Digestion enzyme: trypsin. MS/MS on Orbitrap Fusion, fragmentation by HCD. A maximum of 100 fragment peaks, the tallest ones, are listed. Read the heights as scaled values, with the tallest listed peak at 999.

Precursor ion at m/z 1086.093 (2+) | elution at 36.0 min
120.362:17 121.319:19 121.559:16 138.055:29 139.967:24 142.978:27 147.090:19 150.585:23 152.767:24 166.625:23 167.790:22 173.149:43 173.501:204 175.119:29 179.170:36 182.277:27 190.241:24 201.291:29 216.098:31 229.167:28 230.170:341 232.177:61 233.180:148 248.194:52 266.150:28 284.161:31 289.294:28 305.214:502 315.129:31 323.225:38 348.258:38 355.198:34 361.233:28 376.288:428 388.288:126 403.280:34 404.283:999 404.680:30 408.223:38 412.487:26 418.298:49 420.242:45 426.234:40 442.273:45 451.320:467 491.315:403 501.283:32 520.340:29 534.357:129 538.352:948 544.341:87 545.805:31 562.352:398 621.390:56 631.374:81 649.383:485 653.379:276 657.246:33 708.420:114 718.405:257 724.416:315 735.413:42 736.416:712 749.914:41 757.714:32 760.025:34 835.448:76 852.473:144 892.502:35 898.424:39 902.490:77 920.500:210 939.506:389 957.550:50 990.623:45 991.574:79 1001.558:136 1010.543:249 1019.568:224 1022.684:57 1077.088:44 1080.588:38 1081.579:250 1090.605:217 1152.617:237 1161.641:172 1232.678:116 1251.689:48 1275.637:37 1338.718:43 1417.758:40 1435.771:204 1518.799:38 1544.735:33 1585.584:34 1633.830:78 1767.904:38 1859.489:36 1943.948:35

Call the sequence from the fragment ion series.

Neutral mass 2170.171 Da (precursor m/z 1086.093, 2+).

y ions in order from the C-terminus, measured from water plus a proton (19.018):
y1 451.320: +432.302 = K(+304.21)
y2 538.352: +87.032 = S
y3 653.379: +115.027 = D
y4 724.416: +71.037 = A
y5 852.473: +128.057 = Q
y6 939.506: +87.033 = S
y7 1010.543: +71.037 = A
y8 1081.579: +71.036 = A
y9 1152.617: +71.038 = A
y10 1251.689: +99.072 = V
y11 1338.718: +87.029 = S
y12 1435.771: +97.053 = P
y(n) 1767.904: +332.133 = residues left unassigned
From: last y ion; to: whole peptide (MH+); difference: 403.27 = V with the terminal +304.21

Here is the b series, read from the N-terminus and starting from a proton (1.007):
b1 404.283: +403.276 = V with the terminal +304.21
b2 491.315: +87.032 = S
b3 562.352: +71.037 = A
b4 649.383: +87.031 = S
b5 736.416: +87.033 = S
b7 920.500: +184.084 = possibly P + S
b8 1019.568: +99.068 = V
b9 1090.605: +71.037 = A
b10 1161.641: +71.036 = A
b11 1232.678: +71.037 = A
b(n) 1518.799: +286.121 = residues left unassigned
b(n) 1633.830: +115.031 = D
Last b ion to whole peptide (MH+, less water): 519.34 = possibly K(+304.21) + S

The match is the peptide [TMTpro]-VSASSPSVAAASQADSK[TMTpro]. Its calculated mass is 2170.173 Da.

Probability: 0.99
Matched peaks:
- internal SQ, 216.098
- internal PSV-H2O, 266.150
- internal PSV, 284.161
- whole tag, 305.214
- internal QAD, 315.129
- internal PSVA, 355.198
- a1, 376.288
- b1, 404.283
- internal PSVAA, 426.234
- y1, 451.320
- b2, 491.315
- y2-H2O, 520.340
- a3, 534.357
- y2, 538.352
- b3-H2O, 544.341
- b3, 562.352
- a4, 621.390
- b4-H2O, 631.374
- b4, 649.383
- y3, 653.379
- a5, 708.420
- b5-H2O, 718.405
- y4, 724.416
- b5, 736.416
- y5-NH3, 835.448
- y5, 852.473
- a7, 892.502
- b7-H2O, 902.490
- b7, 920.500
- y6, 939.506
- a8, 991.574
- b8-H2O, 1001.558
- y7, 1010.543
- b8, 1019.568
- precursor-H2O(2+), 1077.088
- y8, 1081.579
- b9, 1090.605
- y9, 1152.617
- b10, 1161.641
- b11, 1232.678
- y10, 1251.689
- y11, 1338.718
- y12-H2O, 1417.758
- y12, 1435.771
- b14, 1518.799
- b15, 1633.830
- y16, 1767.904